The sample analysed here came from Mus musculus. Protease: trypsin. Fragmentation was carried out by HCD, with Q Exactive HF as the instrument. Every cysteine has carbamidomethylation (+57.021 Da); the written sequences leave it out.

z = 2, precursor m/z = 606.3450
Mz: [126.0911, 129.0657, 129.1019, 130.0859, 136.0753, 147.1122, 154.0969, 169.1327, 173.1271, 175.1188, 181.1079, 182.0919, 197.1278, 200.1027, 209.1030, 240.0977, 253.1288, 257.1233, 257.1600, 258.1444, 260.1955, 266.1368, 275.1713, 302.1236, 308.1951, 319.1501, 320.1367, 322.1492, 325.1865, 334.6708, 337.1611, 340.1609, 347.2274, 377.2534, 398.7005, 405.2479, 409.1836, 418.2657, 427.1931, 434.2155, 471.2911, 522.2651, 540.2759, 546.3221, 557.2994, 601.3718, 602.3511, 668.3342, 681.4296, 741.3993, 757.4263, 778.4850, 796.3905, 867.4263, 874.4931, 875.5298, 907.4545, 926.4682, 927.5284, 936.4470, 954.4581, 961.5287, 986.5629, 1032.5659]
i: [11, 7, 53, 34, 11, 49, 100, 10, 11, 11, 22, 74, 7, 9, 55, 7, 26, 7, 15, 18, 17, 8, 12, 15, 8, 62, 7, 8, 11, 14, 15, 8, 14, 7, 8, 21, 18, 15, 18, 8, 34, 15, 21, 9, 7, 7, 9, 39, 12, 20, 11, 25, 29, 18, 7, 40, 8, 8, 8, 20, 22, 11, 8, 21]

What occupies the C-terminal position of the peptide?
Lysine, symbol K.

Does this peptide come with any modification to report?
No, none to report.

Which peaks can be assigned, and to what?
y(1) +K 147.1122 | y(2) +Q 275.1713 | y(4) +PV 471.2911 | y(6) +PL 681.4296 | y(7) +P 778.4850 | y(8) +P 875.5298 | b(2) +HA 209.1030 | b(3) +Q 337.1611 | b(4) +P 434.2155 | b(5)^2 +P 266.1368 | b(7) +PL 741.3993 | y(1)-H2O 129.1019 | y(1)-NH3 130.0859 | y(2)-H2O 257.1600 | y(2)-NH3 258.1444 | y(9)-NH3 986.5629 | b(3)-H2O 319.1501 | b(3)-NH3 320.1367 | a(2) 181.1079 | internal PPL 308.1951 | internal PVQ 325.1865 | internal PPPL 405.2479 | internal PPPLPV 601.3718

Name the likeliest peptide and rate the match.
HAQPPPLPVQK, almost certain

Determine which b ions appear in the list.
b2, b3, b4, b5 and b7.